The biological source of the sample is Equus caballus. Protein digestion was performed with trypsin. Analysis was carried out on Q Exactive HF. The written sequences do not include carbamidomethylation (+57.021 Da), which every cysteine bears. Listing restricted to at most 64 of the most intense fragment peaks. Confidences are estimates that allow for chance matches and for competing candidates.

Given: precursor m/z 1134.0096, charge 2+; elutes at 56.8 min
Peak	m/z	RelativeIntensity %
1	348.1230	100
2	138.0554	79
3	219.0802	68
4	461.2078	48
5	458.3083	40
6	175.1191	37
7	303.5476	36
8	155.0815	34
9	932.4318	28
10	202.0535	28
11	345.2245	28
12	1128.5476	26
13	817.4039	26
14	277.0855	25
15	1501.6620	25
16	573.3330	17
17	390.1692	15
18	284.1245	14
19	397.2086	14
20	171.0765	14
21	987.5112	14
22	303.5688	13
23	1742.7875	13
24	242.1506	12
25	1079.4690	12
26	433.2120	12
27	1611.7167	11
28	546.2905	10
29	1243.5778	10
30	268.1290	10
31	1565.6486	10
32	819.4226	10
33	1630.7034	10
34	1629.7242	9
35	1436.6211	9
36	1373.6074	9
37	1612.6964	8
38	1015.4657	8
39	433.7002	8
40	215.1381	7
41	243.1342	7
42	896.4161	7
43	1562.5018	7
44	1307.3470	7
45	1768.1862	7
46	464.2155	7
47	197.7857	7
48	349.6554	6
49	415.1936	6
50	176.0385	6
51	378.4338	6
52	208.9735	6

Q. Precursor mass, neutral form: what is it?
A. (m/z − 1.00728) × 2 = 2266.005 Da.

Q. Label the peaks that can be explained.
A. 175.1191 = y1+ +R, 345.2245 = y3+ +AV, 458.3083 = y4+ +I, 573.3330 = y5+ +D, 817.4039 = y7+ +ED, 932.4318 = y8+ +D, 1079.4690 = y9+ +M[+15.9949], 1436.6211 = y12+ +EDL, 219.0802 = b2+ +AM[+15.9949], 348.1230 = b3+ +E, 461.2078 = b4+ +L, 1015.4657 = y9-CH4SO+, 1128.5476 = y10-CH4SO+, 1243.5778 = y11-CH4SO+, 1501.6620 = y13-CH4SO+, 1629.7242 = y14-CH4SO+, 155.0815 = b2-CH4SO+, 284.1245 = b3-CH4SO+, 397.2086 = b4-CH4SO+, 433.2120 = a4+, 215.1381 = internal EL-CO, 242.1506 = internal LQ, 243.1342 = internal EL, 277.0855 = internal M[+15.9949]E, 390.1692 = internal M[+15.9949]EL

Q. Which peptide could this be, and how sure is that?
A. AM[+15.9949]ELLQEEDLM[+15.9949]DEDDIAVR [very strong, 99%]

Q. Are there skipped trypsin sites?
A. None were missed.

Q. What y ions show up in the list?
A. y1, y3, y4, y5, y7, y8, y9 and y12.

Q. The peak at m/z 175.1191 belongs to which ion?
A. Peak at m/z 175.1191, assigned y1+: the last residue (R), charge 1+.